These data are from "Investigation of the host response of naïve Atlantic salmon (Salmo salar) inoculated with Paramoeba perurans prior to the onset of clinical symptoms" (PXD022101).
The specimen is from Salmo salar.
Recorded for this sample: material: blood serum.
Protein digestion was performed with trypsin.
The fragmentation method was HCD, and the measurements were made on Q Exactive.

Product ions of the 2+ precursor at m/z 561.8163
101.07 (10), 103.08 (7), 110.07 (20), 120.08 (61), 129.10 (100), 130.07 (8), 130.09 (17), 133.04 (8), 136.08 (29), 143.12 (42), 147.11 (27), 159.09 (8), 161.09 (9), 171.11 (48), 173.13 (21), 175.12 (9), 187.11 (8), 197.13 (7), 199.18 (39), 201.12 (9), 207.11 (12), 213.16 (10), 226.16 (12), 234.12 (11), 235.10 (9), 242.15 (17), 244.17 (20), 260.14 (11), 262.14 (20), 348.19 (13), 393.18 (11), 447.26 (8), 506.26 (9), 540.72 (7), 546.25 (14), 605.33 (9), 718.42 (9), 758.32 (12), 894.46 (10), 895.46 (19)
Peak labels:
mz,ion
262.14,y2 +KD
393.18,y3 +M
506.26,y4 +L
605.33,y5 +V
718.42,y6 +L
171.11,b2 +VA
242.15,b3 +A
143.12,a2
348.19,internal AYL
447.26,internal AYLV
136.08,imm. Y
Leading candidate: VAAYLVLMKD - 99%
PTMs: none
Calculated mass: 1121.6155 Da
Mass error: +2.3 ppm
Intensity explained: 29%
Observed mass: 1121.618 Da
Termini: one end was not made by the enzyme